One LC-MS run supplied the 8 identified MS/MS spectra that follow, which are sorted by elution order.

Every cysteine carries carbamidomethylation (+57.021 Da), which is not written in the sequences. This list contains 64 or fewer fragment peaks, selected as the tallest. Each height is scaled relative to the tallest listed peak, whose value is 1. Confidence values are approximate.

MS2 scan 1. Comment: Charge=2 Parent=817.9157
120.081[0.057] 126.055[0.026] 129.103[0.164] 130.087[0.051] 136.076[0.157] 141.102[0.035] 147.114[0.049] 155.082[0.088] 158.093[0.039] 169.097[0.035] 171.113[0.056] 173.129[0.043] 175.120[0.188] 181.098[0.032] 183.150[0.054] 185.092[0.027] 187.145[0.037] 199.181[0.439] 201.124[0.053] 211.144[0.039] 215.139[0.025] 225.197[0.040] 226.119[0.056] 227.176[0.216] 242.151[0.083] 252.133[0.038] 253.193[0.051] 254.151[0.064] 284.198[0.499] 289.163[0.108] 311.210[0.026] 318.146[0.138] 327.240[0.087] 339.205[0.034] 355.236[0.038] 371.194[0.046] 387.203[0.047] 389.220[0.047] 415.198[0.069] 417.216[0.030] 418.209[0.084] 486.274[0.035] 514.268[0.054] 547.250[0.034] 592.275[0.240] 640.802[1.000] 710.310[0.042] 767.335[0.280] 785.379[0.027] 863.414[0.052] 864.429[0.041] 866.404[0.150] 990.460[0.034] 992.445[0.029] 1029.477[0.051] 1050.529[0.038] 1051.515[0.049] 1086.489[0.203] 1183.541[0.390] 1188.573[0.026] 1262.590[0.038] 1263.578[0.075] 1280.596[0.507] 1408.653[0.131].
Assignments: y1+ = 175.120; y3+ = 289.163; y4+ = 418.209; y5+ = 547.250; y6+ = 710.310; y7+ = 767.335; y8+ = 866.404; y9+ = 1029.477; y10+ = 1086.489; y11+ = 1183.541; y11++ = 592.275; y12+ = 1280.596; y12++ = 640.802; y14+ = 1408.653; b2+ = 227.176; b3+ = 284.198; b4+ = 355.236; y1-NH3+ = 158.093; y12-H2O+ = 1262.590; y12-NH3+ = 1263.578; a2+ = 199.181; a4+ = 327.240; internal AP-CO = 141.102; internal PG = 155.082; internal AP = 169.097; internal IG = 171.113; internal GAP = 226.119; internal IGA = 242.151; internal PPG = 252.133; internal PGY = 318.146; internal IGAP = 339.205; internal PPGY = 415.198; internal PGYV = 417.216; internal PPGYV = 514.268; Imm-Y = 136.076
Potential peptides:
* LIGAPPGYVGYEEGGR 99%
Monoisotopic mass: 1633.8100 Da; Residues the ladder does not order: none

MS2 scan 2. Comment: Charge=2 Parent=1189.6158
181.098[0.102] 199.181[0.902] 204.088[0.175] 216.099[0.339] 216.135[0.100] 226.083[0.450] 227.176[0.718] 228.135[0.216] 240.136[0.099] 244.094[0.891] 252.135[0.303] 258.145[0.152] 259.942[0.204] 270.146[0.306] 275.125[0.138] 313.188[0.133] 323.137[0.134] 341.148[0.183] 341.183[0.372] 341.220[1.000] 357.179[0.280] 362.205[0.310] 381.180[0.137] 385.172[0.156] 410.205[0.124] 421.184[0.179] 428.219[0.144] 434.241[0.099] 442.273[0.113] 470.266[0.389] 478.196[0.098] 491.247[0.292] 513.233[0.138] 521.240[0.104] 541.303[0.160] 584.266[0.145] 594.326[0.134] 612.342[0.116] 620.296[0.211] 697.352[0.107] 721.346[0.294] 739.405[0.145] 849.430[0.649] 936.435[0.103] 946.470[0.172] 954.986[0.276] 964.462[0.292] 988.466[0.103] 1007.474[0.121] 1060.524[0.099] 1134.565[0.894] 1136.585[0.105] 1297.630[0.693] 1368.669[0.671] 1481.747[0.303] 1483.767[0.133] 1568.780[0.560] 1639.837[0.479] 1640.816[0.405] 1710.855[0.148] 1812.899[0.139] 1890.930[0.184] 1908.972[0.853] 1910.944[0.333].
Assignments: y3+ = 362.205; y4+ = 491.247; y5+ = 620.296; y6+ = 721.346; y7+ = 849.430; y8+ = 964.462; y10+ = 1134.565; y11+ = 1297.630; y12+ = 1368.669; y13+ = 1481.747; y14+ = 1568.780; y15+ = 1639.837; y16+ = 1710.855; y18+ = 1908.972; y18++ = 954.986; b2+ = 227.176; b3+ = 341.220; b4+ = 470.266; b7+ = 739.405; y2-NH3+ = 258.145; y9-NH3+ = 1060.524; y18-H2O+ = 1890.930; y18-NH3++ = 946.470; a2+ = 199.181; internal SQ = 216.099; internal NE-H2O = 226.083; internal IN = 228.135; internal NE = 244.094; internal PTA-H2O = 252.135; internal PTA = 270.146; internal NEP-H2O = 323.137; internal NEP = 341.148; internal PTAA = 341.183; internal INE = 357.179; internal PTAAS = 428.219; internal PTAASL = 541.303
Potential peptides:
* IINEPTAASLAYGLDKTEESQK 99%
Monoisotopic mass: 2377.2013 Da; Residues the ladder does not order: P5-T6, G13-L14, S20-K22

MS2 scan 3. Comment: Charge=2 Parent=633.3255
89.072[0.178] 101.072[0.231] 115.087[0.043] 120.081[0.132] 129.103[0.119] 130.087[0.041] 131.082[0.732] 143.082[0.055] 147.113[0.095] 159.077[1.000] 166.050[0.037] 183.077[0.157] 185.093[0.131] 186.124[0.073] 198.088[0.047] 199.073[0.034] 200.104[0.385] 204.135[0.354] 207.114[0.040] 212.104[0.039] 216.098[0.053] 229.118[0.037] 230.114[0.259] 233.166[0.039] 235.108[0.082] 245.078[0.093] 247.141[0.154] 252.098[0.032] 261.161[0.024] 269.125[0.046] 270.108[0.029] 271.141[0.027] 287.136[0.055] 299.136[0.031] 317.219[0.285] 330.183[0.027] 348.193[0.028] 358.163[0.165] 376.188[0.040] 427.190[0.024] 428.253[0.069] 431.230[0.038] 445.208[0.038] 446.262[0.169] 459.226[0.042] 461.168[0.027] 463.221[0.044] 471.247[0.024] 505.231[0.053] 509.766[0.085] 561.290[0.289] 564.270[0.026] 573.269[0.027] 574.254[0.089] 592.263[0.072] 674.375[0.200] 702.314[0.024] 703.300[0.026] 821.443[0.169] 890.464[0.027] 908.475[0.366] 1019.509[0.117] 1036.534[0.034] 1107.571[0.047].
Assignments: y1+ = 147.113; y2+ = 204.135; y3+ = 317.219; y4+ = 446.262; y5+ = 561.290; y6+ = 674.375; y7+ = 821.443; y8+ = 908.475; y9+ = 1036.534; y10+ = 1107.571; b2+ = 159.077; b3+ = 230.114; b5+ = 445.208; y1-H2O+ = 129.103; y1-NH3+ = 130.087; y2-H2O+ = 186.124; y4-H2O+ = 428.253; y8-H2O+ = 890.464; y9-NH3+ = 1019.509; y9-H2O++ = 509.766; b3-H2O+ = 212.104; b5-H2O+ = 427.190; a2+ = 131.082; internal AA-CO = 115.087; internal AA = 143.082; internal QS-H2O = 198.088; internal AQ = 200.104; internal SF-CO = 207.114; internal QS = 216.098; internal ID = 229.118; internal FI-CO = 233.166; internal SF = 235.108; internal DE = 245.078; internal FI = 261.161; internal AQS-H2O = 269.125; internal AAQ = 271.141; internal AQS = 287.136; internal SFI-H2O = 330.183; internal SFI = 348.193; internal IDE = 358.163; internal FID = 376.188; internal SFID = 463.221; internal IDEL = 471.247; internal FIDE = 505.231; Imm-Q = 101.072; Imm-F = 120.081
Potential peptides:
* SAAQSFIDELGK 99%
Monoisotopic mass: 1264.6299 Da; Residues the ladder does not order: S1-A2

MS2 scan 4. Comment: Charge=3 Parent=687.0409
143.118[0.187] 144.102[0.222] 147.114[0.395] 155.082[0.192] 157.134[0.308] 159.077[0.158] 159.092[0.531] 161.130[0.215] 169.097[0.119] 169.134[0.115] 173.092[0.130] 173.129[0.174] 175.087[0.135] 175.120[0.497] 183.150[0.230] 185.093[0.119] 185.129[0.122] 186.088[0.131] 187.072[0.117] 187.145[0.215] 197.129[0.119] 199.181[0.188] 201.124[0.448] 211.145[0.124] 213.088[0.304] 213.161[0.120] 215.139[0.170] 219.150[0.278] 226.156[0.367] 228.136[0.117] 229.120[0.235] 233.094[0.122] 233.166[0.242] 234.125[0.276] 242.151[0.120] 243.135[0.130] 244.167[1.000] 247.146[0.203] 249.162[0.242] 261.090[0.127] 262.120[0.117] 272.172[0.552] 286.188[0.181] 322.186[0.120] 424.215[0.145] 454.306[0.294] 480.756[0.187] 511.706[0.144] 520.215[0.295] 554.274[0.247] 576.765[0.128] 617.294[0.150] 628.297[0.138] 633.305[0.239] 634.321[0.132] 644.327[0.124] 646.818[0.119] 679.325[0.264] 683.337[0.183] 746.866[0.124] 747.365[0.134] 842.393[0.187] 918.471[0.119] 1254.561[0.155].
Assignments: y1+ = 147.114; y2+ = 244.167; y4+ = 454.306; b9++ = 520.215; b10++ = 576.765; b11++ = 633.305; b13++ = 746.866; y2-H2O+ = 226.156; b2-NH3+ = 261.090; b9-NH3++ = 511.706; b13++ isotope = 747.365
Potential peptides:
* YNHDDSIHGILVQLPLPK 90%
Monoisotopic mass: 2058.0898 Da; Residues the ladder does not order: Y1-G9, V12-Q13, P15-L16

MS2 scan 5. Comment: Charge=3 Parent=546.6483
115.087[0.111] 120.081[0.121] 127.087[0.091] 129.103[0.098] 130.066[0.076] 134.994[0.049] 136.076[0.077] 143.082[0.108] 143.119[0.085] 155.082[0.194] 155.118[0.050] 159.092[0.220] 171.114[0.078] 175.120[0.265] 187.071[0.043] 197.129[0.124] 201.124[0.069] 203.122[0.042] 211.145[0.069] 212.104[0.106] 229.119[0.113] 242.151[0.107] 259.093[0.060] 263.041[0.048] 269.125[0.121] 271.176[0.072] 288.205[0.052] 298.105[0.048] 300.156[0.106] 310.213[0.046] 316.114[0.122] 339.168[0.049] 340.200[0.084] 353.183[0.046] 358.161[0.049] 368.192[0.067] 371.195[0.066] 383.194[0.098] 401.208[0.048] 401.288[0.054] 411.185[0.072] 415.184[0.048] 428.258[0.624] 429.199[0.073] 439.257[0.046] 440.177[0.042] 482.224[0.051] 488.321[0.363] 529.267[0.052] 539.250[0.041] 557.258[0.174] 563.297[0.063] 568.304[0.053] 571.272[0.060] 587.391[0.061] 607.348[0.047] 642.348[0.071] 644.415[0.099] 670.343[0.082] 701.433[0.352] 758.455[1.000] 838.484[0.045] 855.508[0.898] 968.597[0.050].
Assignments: y1+ = 175.120; y2+ = 288.205; y3+ = 401.288; y4+ = 488.321; y5+ = 587.391; y6+ = 644.415; y7+ = 701.433; y8+ = 758.455; y9+ = 855.508; y9++ = 428.258; y10+ = 968.597; b2+ = 143.082; b3+ = 242.151; b4+ = 371.195; b6+ = 557.258; b7+ = 670.343; y2-NH3+ = 271.176; y9-NH3+ = 838.484; b4-H2O+ = 353.183; b5-H2O+ = 482.224; b6-H2O+ = 539.250; a2+ = 115.087; a6+ = 529.267; a7+ = 642.348; internal PG-CO = 127.087; internal AV-CO = 143.119; internal PG = 155.082; internal AV = 171.114; internal EG = 187.071; internal SL = 201.124; internal LP = 211.145; internal PGG = 212.104; internal VE = 229.119; internal EE = 259.093; internal PGGG = 269.125; internal EEG-H2O = 298.105; internal AVE = 300.156; internal EEG = 316.114; internal VEE = 358.161; internal PGGGV = 368.192; internal VEEG = 415.184; internal AVEE = 429.199
Potential peptides:
* AAVEEGILPGGGVSLLR 99%
Monoisotopic mass: 1636.9148 Da; Residues the ladder does not order: E5-G6

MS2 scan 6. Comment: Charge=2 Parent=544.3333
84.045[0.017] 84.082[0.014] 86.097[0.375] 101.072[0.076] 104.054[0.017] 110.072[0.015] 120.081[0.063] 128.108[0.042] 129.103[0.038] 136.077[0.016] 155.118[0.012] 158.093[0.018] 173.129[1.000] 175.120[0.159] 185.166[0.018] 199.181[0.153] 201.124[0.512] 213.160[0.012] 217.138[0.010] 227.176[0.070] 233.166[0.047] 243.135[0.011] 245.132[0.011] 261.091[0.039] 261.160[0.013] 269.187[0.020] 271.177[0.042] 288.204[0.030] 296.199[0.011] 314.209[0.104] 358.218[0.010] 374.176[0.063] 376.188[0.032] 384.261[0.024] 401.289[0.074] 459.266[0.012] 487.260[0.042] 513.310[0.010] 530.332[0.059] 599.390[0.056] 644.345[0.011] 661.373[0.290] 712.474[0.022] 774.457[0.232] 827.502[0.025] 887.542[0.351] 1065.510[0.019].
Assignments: y1+ = 175.120; y2+ = 288.204; y3+ = 401.289; y4+ = 530.332; y5+ = 661.373; y6+ = 774.457; y7+ = 887.542; b2+ = 201.124; b3+ = 314.209; y1-NH3+ = 158.093; y2-NH3+ = 271.177; y3-NH3+ = 384.261; y4-NH3+ = 513.310; y5-NH3+ = 644.345; b3-H2O+ = 296.199; a2+ = 173.129; internal VL-CO = 185.166; internal LI-CO = 199.181; internal VL = 213.160; internal IM-CO = 217.138; internal LI = 227.176; internal EL = 243.135; internal IM = 245.132; internal ME = 261.091; internal LIM = 358.218; internal IME = 374.176; internal LIME = 487.260; Imm-E-H2O = 84.045; Imm-L/I = 86.097; Imm-M = 104.054
Potential peptides:
* TVLIMELIR 99%
Monoisotopic mass: 1086.6471 Da; Residues the ladder does not order: T1-V2

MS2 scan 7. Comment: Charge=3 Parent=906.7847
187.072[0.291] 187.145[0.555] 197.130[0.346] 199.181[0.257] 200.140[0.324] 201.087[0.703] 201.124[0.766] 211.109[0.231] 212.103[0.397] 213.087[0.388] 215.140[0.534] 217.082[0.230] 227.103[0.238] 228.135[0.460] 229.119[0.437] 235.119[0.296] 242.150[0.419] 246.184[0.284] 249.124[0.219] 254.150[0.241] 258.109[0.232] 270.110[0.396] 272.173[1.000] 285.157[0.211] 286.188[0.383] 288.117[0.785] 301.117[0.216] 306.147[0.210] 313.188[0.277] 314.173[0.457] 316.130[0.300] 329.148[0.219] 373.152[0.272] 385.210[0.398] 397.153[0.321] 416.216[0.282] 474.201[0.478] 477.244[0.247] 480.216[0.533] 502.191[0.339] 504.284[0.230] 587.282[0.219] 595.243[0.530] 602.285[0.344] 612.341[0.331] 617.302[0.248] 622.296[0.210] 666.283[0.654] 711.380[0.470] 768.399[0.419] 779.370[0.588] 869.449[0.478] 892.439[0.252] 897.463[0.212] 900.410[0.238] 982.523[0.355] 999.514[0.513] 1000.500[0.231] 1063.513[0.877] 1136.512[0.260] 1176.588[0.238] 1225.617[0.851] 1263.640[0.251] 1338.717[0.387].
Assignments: y4+ = 480.216; y5+ = 595.243; y6+ = 666.283; y7+ = 779.370; y8+ = 892.439; y10+ = 1063.513; y11+ = 1176.588; y12+ = 1263.640; b2+ = 201.087; b3+ = 314.173; b4+ = 385.210; b6+ = 612.341; y4-CH4SO+ = 416.216; y6-CH4SO+ = 602.285; y10-CH4SO+ = 999.514; internal ADA = 258.109; internal QVG = 285.157; internal NDA = 301.117; internal IAQ = 313.188
Potential peptides:
* AEIAQVGTISANNDASIGNLLADAM[Oxidation]DK 90%
Monoisotopic mass: 2717.3178 Da; Residues the ladder does not order: A1-E2, Q5-V6, G7-A15, G18-N19, A24-K27

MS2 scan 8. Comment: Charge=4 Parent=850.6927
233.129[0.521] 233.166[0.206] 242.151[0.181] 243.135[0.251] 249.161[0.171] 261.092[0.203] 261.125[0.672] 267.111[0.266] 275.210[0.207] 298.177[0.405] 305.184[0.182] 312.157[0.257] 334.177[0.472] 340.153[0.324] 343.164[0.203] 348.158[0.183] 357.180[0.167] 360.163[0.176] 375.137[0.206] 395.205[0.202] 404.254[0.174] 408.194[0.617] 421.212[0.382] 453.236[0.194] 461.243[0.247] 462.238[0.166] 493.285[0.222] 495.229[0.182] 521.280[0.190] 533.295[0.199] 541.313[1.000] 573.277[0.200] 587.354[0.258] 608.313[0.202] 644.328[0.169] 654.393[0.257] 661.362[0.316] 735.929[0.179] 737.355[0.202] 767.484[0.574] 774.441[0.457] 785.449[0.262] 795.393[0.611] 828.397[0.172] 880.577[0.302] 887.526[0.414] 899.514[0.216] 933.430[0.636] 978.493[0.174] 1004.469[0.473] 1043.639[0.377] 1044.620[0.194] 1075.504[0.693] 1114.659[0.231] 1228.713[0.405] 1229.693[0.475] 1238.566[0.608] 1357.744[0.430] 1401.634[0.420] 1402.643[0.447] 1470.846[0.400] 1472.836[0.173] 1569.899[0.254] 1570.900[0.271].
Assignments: y2+ = 275.210; y3+ = 404.254; y4+ = 541.313; y5+ = 654.393; y6+ = 767.484; y7+ = 880.577; y8+ = 1043.639; y9+ = 1114.659; y10+ = 1228.713; y11+ = 1357.744; y12+ = 1470.846; y12++ = 735.929; y13+ = 1569.899; y13++ = 785.449; y15++ = 899.514; b3+ = 334.177; b4+ = 421.212; b7+ = 828.397; internal LSP = 298.177; internal SPY = 348.158; internal LEN = 357.180; internal MEV = 360.163; internal NME = 375.137; internal HEK = 395.205; internal PYF = 408.194; internal YLSP = 461.243; internal NAYI = 462.238; internal SPYF = 495.229; internal PYFI = 521.280; internal PYFITD = 737.355; y13+ isotope = 1570.900
Potential peptides:
* GYLSPYFITDAQNMEVVLENAYILIHEKK isolated at M+1 90%
Monoisotopic mass: 3397.7268 Da; Residues the ladder does not order: G1-L3, P5-F7, I8-M14, E15-V16

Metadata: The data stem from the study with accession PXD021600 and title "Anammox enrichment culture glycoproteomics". Organisms in this study: Candidatus Kuenenia stuttgartensis and Candidatus Brocadia sapporoensis. Recorded for this sample: material: enrichment culture biomass. Protease used: trypsin. Instrument and fragmentation method: Q Exactive, HCD.